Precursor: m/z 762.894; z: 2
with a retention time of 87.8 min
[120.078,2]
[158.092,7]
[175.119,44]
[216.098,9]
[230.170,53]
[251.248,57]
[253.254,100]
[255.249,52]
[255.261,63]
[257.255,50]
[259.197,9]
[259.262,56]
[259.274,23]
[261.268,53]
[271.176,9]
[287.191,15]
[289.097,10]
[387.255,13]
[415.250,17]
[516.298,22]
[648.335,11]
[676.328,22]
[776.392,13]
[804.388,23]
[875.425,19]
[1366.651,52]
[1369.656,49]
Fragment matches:
175.119 y1 +R
287.191 b1 +[TMT6plex]-G
415.250 b2 +Q
516.298 b3 +T
676.328 b4 +C[Carbamidomethyl]
804.388 b5 +Q
875.425 b6 +A
158.092 y1-NH3
271.176 y2-NH3
259.197 a1
387.255 a2
648.335 a4
776.392 a5
230.170 intact tag
Top candidate: [TMT6plex]-GQTC[Carbamidomethyl]QATNFLR
ID confidence: 0.99
Modified residues: a TMT 6/10/11-plex tag on the N-terminus and carbamidomethylation on C4
Matched intensity: 32%
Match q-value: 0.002
Neutral mass: 1523.773 Da
Residues whose order the peaks leave open: T7-L10

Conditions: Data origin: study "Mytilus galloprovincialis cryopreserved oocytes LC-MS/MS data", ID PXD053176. Organism: Mytilus galloprovincialis. The sample: material: oocytes; multiplexed conditions: seawater control, DMSO 1.5 M, ethylene glycol 1.5 M, each cryoprotectant with flash freezing or monitored slow freezing; fraction: 5. Proteins were proteolysed with trypsin. The spectra were recorded on LTQ Orbitrap Elite.